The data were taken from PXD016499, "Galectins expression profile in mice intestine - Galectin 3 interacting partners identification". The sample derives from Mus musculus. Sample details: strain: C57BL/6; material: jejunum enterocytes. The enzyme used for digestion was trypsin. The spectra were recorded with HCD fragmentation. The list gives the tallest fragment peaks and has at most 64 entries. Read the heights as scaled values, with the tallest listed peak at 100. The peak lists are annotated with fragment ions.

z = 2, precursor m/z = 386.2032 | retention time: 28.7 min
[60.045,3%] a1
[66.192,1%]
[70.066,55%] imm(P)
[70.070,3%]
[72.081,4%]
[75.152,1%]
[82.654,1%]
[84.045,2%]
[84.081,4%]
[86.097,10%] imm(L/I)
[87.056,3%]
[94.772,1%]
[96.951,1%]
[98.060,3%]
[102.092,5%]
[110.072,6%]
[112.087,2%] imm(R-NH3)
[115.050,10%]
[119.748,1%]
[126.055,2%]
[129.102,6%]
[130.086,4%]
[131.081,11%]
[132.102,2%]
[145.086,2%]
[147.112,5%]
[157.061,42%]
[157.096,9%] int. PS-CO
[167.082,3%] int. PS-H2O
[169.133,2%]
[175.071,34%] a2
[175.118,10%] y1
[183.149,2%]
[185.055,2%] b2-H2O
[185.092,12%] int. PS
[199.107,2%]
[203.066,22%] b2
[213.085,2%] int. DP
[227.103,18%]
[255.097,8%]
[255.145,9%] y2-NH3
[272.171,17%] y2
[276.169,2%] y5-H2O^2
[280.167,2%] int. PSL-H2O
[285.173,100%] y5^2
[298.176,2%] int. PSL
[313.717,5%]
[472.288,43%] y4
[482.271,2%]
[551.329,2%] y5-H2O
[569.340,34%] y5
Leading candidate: SDPSLPR
Estimated confidence: 85%
Error: -0.5 ppm
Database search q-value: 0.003
Source protein: Lactase/phlorizin hydrolase (Lct, F8VPT3)
Residues: 1820-1826
Neutral mass: 770.392 Da